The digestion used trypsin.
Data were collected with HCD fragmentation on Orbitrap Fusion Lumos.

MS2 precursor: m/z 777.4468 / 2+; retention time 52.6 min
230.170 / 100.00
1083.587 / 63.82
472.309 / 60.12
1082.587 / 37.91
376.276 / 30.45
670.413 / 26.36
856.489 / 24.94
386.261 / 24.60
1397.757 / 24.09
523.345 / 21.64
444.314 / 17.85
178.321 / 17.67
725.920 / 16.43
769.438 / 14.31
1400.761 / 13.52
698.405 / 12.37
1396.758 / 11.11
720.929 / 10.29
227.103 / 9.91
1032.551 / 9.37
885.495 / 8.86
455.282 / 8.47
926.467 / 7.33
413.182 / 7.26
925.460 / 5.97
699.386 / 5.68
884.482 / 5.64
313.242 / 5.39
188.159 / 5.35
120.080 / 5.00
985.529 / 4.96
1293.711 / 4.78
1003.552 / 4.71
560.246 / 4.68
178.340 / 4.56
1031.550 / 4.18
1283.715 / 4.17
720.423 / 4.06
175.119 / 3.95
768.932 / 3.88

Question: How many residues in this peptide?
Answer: Residue count: 8.

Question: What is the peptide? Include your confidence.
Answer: NK[TMT6plex]PEWFFK[TMT6plex]
Estimated confidence: 99%
Other candidates: n/a

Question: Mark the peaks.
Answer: 230.170 = intact tag | 472.309 = b2 | 1082.587 = y6 | 376.276 = y1 | 670.413 = y3 | 856.489 = y4 | 523.345 = y2 | 444.314 = a2 | 698.405 = b4 | 227.103 = PE internal | 455.282 = b2-NH3 | 413.182 = PEW internal | 884.482 = b5 | 120.080 = immonium F | 985.529 = y5 | 1003.552 = a6 | 1031.550 = b6 | 720.423 = y7 2+ | 768.932 = prec-NH3 2+

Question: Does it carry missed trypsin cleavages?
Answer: The peptide contains none.